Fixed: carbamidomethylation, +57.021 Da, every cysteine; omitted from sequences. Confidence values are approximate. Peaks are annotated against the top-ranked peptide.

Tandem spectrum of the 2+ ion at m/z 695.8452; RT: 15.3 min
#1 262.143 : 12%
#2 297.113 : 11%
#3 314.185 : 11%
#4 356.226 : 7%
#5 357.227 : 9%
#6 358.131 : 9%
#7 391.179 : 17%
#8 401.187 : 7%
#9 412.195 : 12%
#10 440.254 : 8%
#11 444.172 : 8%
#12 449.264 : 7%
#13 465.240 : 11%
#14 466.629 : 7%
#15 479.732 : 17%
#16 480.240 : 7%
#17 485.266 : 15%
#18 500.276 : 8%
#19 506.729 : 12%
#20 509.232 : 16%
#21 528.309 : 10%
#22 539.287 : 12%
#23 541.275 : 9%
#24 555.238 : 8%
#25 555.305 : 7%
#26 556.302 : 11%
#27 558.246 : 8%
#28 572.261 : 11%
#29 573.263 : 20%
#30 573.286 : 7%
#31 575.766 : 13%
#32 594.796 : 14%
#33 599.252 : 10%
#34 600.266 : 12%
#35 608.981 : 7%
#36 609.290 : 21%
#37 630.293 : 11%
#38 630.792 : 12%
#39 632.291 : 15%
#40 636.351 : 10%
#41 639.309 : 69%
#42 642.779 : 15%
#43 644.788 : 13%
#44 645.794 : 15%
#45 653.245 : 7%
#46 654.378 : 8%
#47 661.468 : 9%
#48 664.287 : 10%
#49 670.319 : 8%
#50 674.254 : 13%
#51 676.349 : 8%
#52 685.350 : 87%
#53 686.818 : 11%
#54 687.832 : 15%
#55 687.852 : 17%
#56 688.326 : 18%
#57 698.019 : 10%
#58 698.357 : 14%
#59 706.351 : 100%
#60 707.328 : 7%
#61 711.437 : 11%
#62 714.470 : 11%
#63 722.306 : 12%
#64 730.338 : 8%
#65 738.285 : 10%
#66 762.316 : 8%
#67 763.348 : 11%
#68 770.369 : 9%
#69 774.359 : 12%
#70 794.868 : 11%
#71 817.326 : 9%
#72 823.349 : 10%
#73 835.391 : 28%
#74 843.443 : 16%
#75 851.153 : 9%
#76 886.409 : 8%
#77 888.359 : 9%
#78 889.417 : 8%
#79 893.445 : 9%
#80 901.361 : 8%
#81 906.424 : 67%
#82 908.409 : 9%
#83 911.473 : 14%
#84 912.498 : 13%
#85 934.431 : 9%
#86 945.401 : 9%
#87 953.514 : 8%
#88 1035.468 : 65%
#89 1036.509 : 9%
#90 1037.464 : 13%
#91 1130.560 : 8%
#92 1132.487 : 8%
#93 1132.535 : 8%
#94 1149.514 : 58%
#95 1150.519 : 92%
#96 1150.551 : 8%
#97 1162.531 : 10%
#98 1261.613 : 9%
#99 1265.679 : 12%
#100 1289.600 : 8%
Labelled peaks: y5 = 609.290, y6 = 706.351, y7 = 835.391, y8 = 906.424, y9 = 1035.468, y10 = 1149.514, y11^2+ = 639.309, b3 = 356.226, b4 = 485.266, b5 = 556.302, b6 = 685.350, y6-18 = 688.326, y8-17 = 889.417, y9-18^2+ = 509.232, y10-17 = 1132.487, y11-18^2+ = 630.293, y11-17^2+ = 630.792, b5-17 = 539.287, b8-18 = 893.445, a5 = 528.309, NEAE internal = 444.172
Ranking:
* IKNEAEPEFASR (confidence 99%)
Modifications: none
Calculated mass: 1389.6888 Da
Intensity explained: 41%
Bond coverage: 7 of 11
Source protein: Dystrophin (DMD, P11532)
Residues whose order the peaks leave open: E8-R12

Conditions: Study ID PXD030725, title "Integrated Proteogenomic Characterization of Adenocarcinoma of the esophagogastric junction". Material from Homo sapiens was analysed. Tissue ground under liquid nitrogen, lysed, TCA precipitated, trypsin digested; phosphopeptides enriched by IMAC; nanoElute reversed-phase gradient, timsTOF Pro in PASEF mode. The sample: material: esophagogastric junction tissue. Enzyme used for proteolysis: trypsin.